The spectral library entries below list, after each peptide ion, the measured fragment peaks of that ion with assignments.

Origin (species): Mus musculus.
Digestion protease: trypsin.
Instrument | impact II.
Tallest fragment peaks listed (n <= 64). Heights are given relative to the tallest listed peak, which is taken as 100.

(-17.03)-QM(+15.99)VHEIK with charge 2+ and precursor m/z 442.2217
1. 193.686 <4>
2. 215.139 <51>
3. 234.984 <57>
4. 237.101 <18>
5. 239.151 <41>
6. 241.079 <49>
7. 241.098 <42>
8. 253.059 <32>
9. 257.131 <57>
10. 259.076 <66> <b2>
11. 260.195 <28> <y2>
12. 261.121 <6>
13. 266.999 <10>
14. 267.103 <52>
15. 288.963 <65>
16. 289.986 <5>
17. 305.118 <34>
18. 317.990 <12>
19. 329.177 <46>
20. 343.076 <26>
21. 354.707 <51>
22. 371.234 <71> <y3-H2O>
23. 371.259 <8>
24. 377.063 <31>
25. 380.195 <19>
26. 382.174 <44>
27. 389.238 <27> <y3>
28. 403.208 <56>
29. 412.842 <28>
30. 431.208 <72>
31. 432.049 <17>
32. 433.707 <26> <precursor-NH3 2+>
33. 479.270 <19>
34. 495.197 <27> <b4>
35. 496.194 <69>
36. 511.332 <16>
37. 526.298 <100> <y4>
38. 532.250 <23>
39. 559.672 <43>
40. 559.860 <22>
41. 560.238 <94>
42. 560.273 <30>
43. 572.308 <54>
44. 596.245 <51>
45. 625.243 <35>
46. 627.374 <30>
47. 644.966 <8>
48. 710.407 <35>
49. 737.687 <13>
50. 755.362 <23> <y6-NH3>
51. 780.003 <17>
Match confidence: high, 95%